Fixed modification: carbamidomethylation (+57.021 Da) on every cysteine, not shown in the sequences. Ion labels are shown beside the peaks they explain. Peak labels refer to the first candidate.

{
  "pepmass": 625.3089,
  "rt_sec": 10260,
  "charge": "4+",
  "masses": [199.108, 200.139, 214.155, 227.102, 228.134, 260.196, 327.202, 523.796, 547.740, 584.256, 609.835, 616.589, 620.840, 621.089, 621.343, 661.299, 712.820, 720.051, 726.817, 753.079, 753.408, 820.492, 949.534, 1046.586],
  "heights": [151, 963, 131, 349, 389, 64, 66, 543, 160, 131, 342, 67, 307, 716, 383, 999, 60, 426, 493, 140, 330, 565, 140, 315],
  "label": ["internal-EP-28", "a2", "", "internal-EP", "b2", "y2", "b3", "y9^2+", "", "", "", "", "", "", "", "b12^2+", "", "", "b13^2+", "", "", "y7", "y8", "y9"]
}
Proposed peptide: NIVDGDHRMEPGMPESFNVLIK - 0.90
Modified residues: none
Molecular formula: C108H172N30O34S2
Monoisotopic mass: 2497.2094 Da
Error: -1.1 ppm
Backbone bonds with an ion: 7 of 21
Protein match: DNA-directed RNA polymerase subunit beta (rpoB, Q88QP2)
Species: Pseudomonas putida

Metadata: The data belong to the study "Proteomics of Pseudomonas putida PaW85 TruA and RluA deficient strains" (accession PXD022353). The analysed material came from Pseudomonas putida KT2440. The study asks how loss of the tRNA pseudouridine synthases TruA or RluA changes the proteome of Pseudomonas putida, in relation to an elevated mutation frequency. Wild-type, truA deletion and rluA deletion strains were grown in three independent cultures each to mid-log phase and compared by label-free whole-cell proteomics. Recorded for this sample: strain: PaW85 (KT2440 isogenic); material: whole cells; genotype: truA deletion; medium: M9 glucose + casamino acids; time: mid-log phase. Proteins were proteolysed with trypsin. Which instrument? LTQ Orbitrap XL.